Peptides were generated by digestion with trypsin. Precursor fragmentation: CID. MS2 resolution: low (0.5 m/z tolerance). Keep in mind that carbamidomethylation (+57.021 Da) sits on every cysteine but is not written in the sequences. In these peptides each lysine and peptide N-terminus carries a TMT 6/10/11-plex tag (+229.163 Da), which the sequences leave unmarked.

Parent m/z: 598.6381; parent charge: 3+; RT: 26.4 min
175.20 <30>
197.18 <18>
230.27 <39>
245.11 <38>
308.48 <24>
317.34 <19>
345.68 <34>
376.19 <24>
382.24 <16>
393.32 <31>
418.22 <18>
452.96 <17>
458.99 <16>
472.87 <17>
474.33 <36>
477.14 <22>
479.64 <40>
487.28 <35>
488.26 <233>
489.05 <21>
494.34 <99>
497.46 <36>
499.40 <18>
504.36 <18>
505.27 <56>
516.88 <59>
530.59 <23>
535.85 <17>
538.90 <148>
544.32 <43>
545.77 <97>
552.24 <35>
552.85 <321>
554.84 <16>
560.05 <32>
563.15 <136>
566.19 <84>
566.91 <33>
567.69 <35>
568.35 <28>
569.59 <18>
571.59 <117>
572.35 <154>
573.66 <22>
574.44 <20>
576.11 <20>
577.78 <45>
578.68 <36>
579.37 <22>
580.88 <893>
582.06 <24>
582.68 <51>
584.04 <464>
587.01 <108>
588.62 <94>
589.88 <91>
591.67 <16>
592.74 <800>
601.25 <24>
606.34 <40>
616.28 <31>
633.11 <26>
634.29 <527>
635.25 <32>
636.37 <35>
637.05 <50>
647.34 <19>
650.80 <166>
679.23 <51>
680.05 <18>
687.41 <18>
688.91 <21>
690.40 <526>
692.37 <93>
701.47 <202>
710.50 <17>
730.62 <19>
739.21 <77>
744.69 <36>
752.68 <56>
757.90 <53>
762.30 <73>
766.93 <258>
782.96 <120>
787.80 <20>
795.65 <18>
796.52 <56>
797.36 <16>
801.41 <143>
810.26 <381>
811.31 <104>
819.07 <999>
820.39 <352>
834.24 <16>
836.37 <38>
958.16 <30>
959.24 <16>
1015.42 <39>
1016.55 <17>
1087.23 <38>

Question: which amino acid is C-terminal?
Residue: arginine (R).

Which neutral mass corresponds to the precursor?
1792.892 Da, the result of (m/z minus 1.00728) times 3.

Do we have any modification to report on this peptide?
None.

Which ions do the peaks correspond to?
175.20 is y(1) +R, 494.34 is y(4) +TMS, 690.40 is y(6) +PV, 516.88 is y(9) 2+ +GRE, 580.88 is y(10) 2+ +Q, 688.91 is y(12) 2+ +SE, 505.27 is b(3) +STS, 634.29 is b(4) +E, 762.30 is b(5) +Q, 552.85 is b(8) 2+ +GRE, 601.25 is b(9) 2+ +P, 650.80 is b(10) 2+ +V, 701.47 is b(11) 2+ +T, 766.93 is b(12) 2+ +M, 810.26 is b(13) 2+ +S, 245.11 is y(2)-NH3, 616.28 is b(4)-H2O, 692.37 is b(11)-H2O 2+, 488.26 is y(8) 2+ or b(7) 2+, 819.07 is y(7) or b(6), 592.74 is prec-H2O 3+, 635.25 is b(4) iso1

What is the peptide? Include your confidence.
{"STSEQGREPVTMSR": "99%"}

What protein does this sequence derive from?
CTTNBP2 N-terminal-like protein (Cttnbp2nl, Q99LJ0), residues 285 to 298.